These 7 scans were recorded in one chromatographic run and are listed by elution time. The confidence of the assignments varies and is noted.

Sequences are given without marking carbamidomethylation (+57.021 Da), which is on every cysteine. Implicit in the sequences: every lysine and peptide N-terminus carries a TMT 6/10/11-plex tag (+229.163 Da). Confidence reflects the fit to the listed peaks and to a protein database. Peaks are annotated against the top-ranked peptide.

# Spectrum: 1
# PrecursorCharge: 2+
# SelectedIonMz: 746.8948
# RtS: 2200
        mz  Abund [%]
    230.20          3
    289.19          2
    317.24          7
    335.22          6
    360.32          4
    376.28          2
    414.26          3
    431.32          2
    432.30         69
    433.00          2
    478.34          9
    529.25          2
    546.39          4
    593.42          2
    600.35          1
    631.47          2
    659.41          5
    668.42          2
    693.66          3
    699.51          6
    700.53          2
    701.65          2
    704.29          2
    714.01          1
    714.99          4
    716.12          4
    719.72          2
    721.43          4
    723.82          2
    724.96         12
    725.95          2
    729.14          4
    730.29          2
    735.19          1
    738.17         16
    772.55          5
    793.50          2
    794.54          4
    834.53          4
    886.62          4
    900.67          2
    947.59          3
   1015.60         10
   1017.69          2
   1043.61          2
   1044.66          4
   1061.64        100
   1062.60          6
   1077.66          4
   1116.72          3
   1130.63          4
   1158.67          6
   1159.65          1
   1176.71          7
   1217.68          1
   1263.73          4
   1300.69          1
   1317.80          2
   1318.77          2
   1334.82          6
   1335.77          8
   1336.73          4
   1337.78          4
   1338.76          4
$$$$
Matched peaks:
b1	317.24
y3-17	360.32
b2-18	414.26
b2	432.30
y4	478.34
b3	546.39
b4	659.41
y6	721.43
prec-18(2+)	738.17
b5	772.55
y7	834.53
b6	886.62
y8	947.59
b7	1015.60
y9-17	1044.66
y9	1061.64
y9 13C	1062.60
b8	1116.72
y10-18	1158.67
y10	1176.71
b9	1217.68
b10-18	1300.69
b10	1318.77
Proposed sequence: SN[Deamidated]NIINETTTR [moderate, 70%]; or SNN[Deamidated]IINETTTR [very weak, 30%]
Same sequence; the site is what is uncertain.
Protein: Structural maintenance of chromosomes protein 4 (SMC4, Q9NTJ3)
Position in protein: 435-445
Observed mass: 1491.775 Da

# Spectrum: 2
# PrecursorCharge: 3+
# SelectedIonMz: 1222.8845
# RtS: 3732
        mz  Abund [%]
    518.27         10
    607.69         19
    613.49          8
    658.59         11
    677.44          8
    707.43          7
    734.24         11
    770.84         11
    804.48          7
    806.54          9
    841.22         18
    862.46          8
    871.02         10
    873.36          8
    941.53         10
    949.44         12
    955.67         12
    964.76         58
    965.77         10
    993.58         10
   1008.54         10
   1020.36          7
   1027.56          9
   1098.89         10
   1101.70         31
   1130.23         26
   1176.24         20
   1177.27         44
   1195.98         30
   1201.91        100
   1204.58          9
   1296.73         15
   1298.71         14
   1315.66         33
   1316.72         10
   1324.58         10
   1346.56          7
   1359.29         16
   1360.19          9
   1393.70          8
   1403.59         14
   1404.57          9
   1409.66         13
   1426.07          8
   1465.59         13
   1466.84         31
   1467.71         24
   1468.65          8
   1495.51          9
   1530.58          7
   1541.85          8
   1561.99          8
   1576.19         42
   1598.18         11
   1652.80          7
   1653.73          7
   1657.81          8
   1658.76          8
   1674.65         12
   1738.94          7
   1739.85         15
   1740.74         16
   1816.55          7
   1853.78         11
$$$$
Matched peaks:
b10(2+)	607.69
y6	677.44
y7	734.24
b13(2+)	770.84
b14(2+)	806.54
y8	862.46
y9	949.44
y10	1020.36
b8 or y21(2+)	1027.56
y24(2+)	1176.24
b22(2+)	1177.27
b11-18	1296.73
y15	1465.59
y34-18(2+)	1652.80
b32-18(2+)	1657.81
y18	1738.94
y19	1853.78
Proposed sequence: LQGTSSHSADTPEASLDSGEGPSGM[Oxidation]ASQGCPSASR at M+2 [moderate, 65%]; or LQ[Deamidated]GTSSHSADTPEASLDSGEGPSGM[Oxidation]ASQGCPSASR at M+1 [very weak, 25%]
Deamidation and a 13C precursor both add about 1 Da.
Protein: Death domain-associated protein 6 (DAXX, Q9UER7)
Position in protein: 398-432
Observed mass: 3665.632 Da (M+2 peak)

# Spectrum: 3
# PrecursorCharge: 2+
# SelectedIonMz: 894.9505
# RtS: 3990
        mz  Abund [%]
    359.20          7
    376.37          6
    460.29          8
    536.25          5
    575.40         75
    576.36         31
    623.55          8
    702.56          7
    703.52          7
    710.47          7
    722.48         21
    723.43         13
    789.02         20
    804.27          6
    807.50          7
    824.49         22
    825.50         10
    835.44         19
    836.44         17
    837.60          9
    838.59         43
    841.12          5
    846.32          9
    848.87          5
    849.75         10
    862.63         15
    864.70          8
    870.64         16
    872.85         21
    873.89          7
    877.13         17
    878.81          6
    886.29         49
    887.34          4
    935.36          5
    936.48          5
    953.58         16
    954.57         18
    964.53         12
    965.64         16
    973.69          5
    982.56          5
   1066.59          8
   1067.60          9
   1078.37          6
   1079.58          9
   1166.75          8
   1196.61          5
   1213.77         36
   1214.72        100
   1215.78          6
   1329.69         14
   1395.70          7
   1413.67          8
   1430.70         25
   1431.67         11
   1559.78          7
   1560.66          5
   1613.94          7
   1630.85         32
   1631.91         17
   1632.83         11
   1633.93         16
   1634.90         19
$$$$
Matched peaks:
y1	376.37
b2	460.29
b3	575.40
b3 13C	576.36
y3	623.55
y4	710.47
b4	722.48
y5	824.49
y5 13C	825.50
b5	835.44
y6	953.58
b6	964.53
y7	1066.59
y8-17	1196.61
y8	1213.77
b10-17	1395.70
Proposed sequence: ETDFIENSSCK at M+1 [very strong, 98%]
Formula: C70[13C]8H124N16[15N]2O27S
Protein: Gametogenetin-binding protein 2 (GGNBP2, Q9H3C7)
Position in protein: 406-416
Observed mass: 1787.886 Da (M+1 peak)
Order taken from the database: E1-T2, S9-C10

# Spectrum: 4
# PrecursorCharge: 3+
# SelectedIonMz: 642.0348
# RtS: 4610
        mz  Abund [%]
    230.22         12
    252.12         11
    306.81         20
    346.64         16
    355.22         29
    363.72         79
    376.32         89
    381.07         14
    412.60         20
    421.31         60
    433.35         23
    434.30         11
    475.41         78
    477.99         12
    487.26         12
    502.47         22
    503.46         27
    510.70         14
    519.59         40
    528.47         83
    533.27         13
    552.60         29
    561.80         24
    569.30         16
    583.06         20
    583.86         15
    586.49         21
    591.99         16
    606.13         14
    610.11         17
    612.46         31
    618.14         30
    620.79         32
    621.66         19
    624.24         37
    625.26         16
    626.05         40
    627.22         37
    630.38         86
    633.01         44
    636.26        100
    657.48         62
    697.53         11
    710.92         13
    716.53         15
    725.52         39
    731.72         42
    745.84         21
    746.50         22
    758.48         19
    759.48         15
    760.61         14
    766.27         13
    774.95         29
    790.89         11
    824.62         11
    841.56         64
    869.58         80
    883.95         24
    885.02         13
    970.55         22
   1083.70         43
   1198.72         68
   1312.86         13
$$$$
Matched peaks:
y3(2+)	306.81
y1	376.32
y5(2+)	421.31
y2	475.41
y6(2+)	477.99
b3	487.26
y7(2+)	528.47
b4	586.49
y3	612.46
prec-18(3+)	636.26
b5	657.48
b12-18(2+)	716.53
b12(2+)	725.52
b13(2+)	774.95
y5	841.56
b7	869.58
b8	970.55
b9	1083.70
b10	1198.72
b11	1312.86
Proposed sequence: IGSVAPDTIN[Deamidated]NHVK [strong, 85%]; or IGSVAPDTINN[Deamidated]HVK [very weak, 10%]
Same sequence; the site is what is uncertain.
Formula: C79[13C]8H144N20[15N]2O26
Protein: Nuclear receptor-binding protein (NRBP1, Q9UHY1)
Position in protein: 218-231
Observed mass: 1923.083 Da
Order taken from the database: I1-S3, P6-D7

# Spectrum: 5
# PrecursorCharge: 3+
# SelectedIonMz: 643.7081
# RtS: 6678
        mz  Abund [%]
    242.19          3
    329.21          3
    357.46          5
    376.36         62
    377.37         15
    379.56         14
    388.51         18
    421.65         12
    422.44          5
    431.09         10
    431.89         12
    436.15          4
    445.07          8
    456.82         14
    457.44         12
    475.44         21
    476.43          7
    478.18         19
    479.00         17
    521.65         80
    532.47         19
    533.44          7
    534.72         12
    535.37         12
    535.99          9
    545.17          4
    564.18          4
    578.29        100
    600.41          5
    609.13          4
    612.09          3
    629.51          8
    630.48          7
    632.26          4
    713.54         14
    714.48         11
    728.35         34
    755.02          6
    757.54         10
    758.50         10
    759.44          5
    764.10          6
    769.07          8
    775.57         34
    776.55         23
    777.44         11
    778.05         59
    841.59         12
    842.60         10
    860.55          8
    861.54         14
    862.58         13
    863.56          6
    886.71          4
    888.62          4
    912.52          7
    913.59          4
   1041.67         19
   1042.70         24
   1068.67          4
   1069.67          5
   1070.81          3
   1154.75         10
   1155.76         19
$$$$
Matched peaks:
y1	376.36
y1 13C	377.37
y5(2+)	388.51
y6(2+)	445.07
b6(2+)	456.82
y2	475.44
y2 13C	476.43
b7(2+)	521.65
y3	532.47
y3 13C	533.44
y8-18(2+)	535.99
y8(2+)	545.17
b8(2+)	578.29
b3	600.41
y9(2+)	609.13
y4-18	629.51
b4	713.54
b11(2+)	728.35
y5-18	757.54
y5-17	758.50
y5-17 13C	759.44
y5	775.57
b5	841.59
y6	888.62
b6	912.52
b6 13C	913.59
b7	1041.67
b8	1154.75
Proposed sequence: QELIQAEIQN[Deamidated]GVK [very strong, 98%]
Formula: C79[13C]8H147N19[15N]2O27
Protein: Aminoacyl tRNA synthase complex-interacting multifunctional protein 1 (AIMP1, Q12904)
Position in protein: 64-76
Observed mass: 1928.102 Da
Order taken from the database: Q1-L3, Q9-N10

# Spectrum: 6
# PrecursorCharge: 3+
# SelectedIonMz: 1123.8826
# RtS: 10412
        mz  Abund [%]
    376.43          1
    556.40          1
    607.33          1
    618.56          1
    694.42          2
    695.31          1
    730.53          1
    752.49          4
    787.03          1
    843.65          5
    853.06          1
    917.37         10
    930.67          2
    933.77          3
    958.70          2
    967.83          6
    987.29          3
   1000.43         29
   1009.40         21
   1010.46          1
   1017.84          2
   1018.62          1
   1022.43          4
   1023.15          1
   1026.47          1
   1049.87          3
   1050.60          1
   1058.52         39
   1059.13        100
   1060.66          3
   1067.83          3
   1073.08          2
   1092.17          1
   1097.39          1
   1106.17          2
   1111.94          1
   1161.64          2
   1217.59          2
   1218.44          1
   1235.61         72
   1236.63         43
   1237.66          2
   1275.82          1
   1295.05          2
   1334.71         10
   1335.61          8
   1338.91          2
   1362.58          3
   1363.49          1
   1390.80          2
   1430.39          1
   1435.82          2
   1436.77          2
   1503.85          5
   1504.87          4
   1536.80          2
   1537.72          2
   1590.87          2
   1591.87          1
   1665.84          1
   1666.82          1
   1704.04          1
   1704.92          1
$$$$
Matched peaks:
y6	694.42
y6 13C	695.31
b12(2+)	752.49
b14-18(2+)	843.65
b15(2+)	917.37
y17(2+)	933.77
b16-18(2+)	958.70
b16(2+)	967.83
b17-18(2+)	1009.40
b18-18(2+)	1058.52
b18(2+)	1067.83
y11	1235.61
y11 13C	1236.63
y12	1334.71
y12 13C	1335.61
b12	1503.85
b12 13C	1504.87
y14	1536.80
y14 13C	1537.72
y15	1665.84
y15 13C	1666.82
Proposed sequence: VNISSSLESEDISLETTVPTDDISSSEER at M+1 [very strong, 99%]
Formula: C136[13C]4H231N34[15N]O60
Protein: Progesterone-induced-blocking factor 1 (PIBF1, Q8WXW3)
Position in protein: 12-40
Observed mass: 3368.626 Da (M+1 peak)
Order taken from the database: V1-I12, S13-L14, P19-I23, S24-R29

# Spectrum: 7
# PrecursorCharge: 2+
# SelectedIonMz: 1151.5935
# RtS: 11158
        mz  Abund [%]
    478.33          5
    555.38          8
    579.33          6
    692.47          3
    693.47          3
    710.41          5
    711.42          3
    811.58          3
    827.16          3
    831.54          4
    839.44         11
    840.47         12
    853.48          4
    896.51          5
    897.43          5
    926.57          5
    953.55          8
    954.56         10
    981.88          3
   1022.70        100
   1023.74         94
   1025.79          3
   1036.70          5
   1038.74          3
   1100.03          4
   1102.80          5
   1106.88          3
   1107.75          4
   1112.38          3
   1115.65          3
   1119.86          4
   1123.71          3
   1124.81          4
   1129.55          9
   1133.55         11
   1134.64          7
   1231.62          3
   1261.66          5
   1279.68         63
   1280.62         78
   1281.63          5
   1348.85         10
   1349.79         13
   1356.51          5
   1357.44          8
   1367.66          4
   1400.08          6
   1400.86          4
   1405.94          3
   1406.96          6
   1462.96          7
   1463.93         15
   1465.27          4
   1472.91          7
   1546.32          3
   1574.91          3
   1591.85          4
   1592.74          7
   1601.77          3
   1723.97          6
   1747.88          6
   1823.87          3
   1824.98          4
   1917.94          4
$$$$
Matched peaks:
b2	478.33
y5	555.38
b3	579.33
b4-18	692.47
b4	710.41
a5	811.58
b5	839.44
b6	896.51
y8	926.57
b7	953.55
a8	1022.70
b9	1107.75
b11-18	1261.66
b11	1279.68
a12	1348.85
y13	1349.79
y14	1406.96
y15	1463.93
y16-18	1574.91
y16	1592.74
b14-17	1601.77
y17	1723.97
b15	1747.88
y18	1824.98
b17	1917.94
Proposed sequence: TFTMEGGPGGDPQ[Deamidated]LEGLIPR [weak, 50%]; or TFTMEGGPGGDPQLEGLIPR at M+1 [weak, 40%]
Deamidation and a 13C precursor both add about 1 Da.
Protein: Kinesin-like protein KIFC1 (KIFC1, Q9BW19)
Position in protein: 417-436
Observed mass: 2301.172 Da

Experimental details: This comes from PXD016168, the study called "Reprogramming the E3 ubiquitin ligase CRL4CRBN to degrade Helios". The sample was taken from Homo sapiens. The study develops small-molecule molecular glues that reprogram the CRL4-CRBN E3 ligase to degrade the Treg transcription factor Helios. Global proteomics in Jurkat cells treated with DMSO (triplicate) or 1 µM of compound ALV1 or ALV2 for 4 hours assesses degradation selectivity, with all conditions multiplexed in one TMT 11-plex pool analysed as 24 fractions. Sample details: run type: fraction series; strain: Jurkat; material: cells; health: T-cell acute lymphoblastic leukemia cell line; time: 4 hours; tmt channels: vehicle (DMSO) x3, ALV1 1 µM, ALV2 1 µM; fraction: 20. Digest: trypsin. Run on Orbitrap Fusion Lumos, fragmented with CID. MS2 resolution: low (0.5 m/z tolerance).